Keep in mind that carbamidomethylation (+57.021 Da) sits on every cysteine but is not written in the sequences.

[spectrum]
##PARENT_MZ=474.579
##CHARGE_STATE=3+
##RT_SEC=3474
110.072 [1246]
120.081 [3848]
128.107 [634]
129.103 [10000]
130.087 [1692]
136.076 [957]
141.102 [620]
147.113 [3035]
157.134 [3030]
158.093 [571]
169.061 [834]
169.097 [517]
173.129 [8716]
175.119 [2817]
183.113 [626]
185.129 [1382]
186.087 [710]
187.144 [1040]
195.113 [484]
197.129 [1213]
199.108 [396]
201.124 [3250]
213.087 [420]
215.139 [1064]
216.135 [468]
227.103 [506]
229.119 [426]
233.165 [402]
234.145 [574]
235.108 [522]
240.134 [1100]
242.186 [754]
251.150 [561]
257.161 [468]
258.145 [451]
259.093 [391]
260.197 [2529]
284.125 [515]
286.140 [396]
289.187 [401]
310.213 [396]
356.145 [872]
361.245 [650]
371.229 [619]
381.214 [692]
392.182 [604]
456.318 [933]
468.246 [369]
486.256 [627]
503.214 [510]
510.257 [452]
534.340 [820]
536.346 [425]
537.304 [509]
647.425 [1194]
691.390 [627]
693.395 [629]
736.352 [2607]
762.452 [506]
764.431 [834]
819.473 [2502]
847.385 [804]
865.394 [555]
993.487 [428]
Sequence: SLDIKEPEEFSK
Confidence in the match: 99%
Backbone bonds with an ion: 8 of 11; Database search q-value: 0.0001; From protein: FSD1-like protein (Fsd1l, Q8BYN5); Position in protein: 104-115; Protein's organism: Mus musculus; Measured neutral mass: 1420.715 Da; Order not fixed by the main ion series: S1-L2, D3-I4, P7-E8
What each peak is:
m/z 120.081: F immonium
m/z 129.103: y1-H2O
m/z 130.087: y1-NH3
m/z 147.113: y1
m/z 173.129: a2
m/z 183.113: b2-H2O
m/z 201.124: b2
m/z 216.135: y2-H2O
m/z 234.145: y2
m/z 356.145: internal EPE
m/z 371.229: internal IKE
m/z 381.214: y3
m/z 486.256: internal DIKE
m/z 503.214: internal PEEF
m/z 510.257: y4
m/z 736.352: y6
m/z 847.385: y7-H2O
m/z 865.394: y7
m/z 993.487: y8
Looks chimeric with: ALAGVTFAAK (2+), giving b2 185.129, y3 289.187, y5 537.304, y7 693.395, y8 764.431

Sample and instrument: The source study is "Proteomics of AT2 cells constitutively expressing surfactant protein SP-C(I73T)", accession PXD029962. Sample: Mus musculus. Experimental condition: strain: C57BL/6J; material: isolated lung alveolar type 2 cells; genotype: wild type (WT/CreERT). Proteolytic enzyme: trypsin. Which instrument and fragmentation? Q Exactive HF and HCD.